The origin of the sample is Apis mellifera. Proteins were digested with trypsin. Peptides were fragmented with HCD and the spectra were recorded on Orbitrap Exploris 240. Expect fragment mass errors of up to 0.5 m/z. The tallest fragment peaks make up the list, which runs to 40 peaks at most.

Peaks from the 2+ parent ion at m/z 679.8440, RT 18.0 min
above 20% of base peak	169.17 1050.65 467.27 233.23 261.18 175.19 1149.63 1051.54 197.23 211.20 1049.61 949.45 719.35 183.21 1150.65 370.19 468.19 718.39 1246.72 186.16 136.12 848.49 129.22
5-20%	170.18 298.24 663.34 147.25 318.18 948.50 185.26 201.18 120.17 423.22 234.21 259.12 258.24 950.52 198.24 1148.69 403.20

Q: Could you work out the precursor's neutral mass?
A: 1357.673 Da, which is the difference m/z − 1.00728 multiplied by 2.

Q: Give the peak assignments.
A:
175.19: y1 +R
403.20: y3 +LD
718.39: y6 +GEE
948.50: y8 +TE
1049.61: y9 +T
1148.69: y10 +V
211.20: b2 +IP
183.21: a2

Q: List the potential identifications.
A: IPVTTEGEELDR (prob. 99%)

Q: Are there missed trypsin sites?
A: No.

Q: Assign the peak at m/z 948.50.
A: m/z 948.50 is due to y8, that is, the last 8 residues (TEGEELDR), charge 1+.

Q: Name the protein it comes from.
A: Synapse-associated protein 1 isoform X1 (726924, A0A7M7GTR1), residues 30 to 41 (shared; other genes: 1).

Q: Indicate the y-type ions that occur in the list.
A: y1, y3, y6, y8, y9 and y10.